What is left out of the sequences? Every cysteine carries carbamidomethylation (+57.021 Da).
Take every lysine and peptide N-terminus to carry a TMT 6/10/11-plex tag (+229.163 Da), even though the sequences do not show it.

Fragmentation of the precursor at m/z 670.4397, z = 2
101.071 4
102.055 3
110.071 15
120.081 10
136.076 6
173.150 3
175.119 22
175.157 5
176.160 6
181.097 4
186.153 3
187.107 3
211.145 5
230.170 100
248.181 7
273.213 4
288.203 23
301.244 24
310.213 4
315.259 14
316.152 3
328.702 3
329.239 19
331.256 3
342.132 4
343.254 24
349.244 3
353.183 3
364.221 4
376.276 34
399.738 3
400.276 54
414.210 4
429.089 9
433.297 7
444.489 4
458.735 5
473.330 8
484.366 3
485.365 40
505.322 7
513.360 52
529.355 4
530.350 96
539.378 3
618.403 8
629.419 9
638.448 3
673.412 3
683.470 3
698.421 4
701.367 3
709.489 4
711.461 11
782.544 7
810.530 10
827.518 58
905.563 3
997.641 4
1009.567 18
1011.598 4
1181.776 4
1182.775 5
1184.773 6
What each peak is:
ion	m/z
y1	376.276
y2	433.297
y3	530.350
y4	629.419
y6	827.518
b1	343.254
b2	400.276
b3	513.360
b5	711.461
b6	810.530
a1	315.259
a3	485.365
a5	683.470
internal-IP	211.145
tag ion	230.170
ID: LGIPTVPGK - 99%
Mods: only the fixed ones | Theoretical neutral mass: 1338.8641 Da | Precursor error: +0.6 ppm | Bonds covered: 7 of 8 | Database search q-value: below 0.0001 | Source protein: PRKCA-binding protein (Pick1, Q9EP80) | Location: 14-22 | Protein's organism: Rattus norvegicus | Neutral mass: 1338.865 Da

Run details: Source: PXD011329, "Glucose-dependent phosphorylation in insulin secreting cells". The specimen is from Rattus norvegicus. Experimental condition: strain: INS-1E; material: cell lysate; medium: Krebs-Ringer bicarbonate HEPES buffer; multiplexed conditions: high glucose 16.7 mM and low glucose 2.5 mM at 5, 30 and 60 min. Digest: trypsin. What were the spectra measured on? LTQ Orbitrap Elite.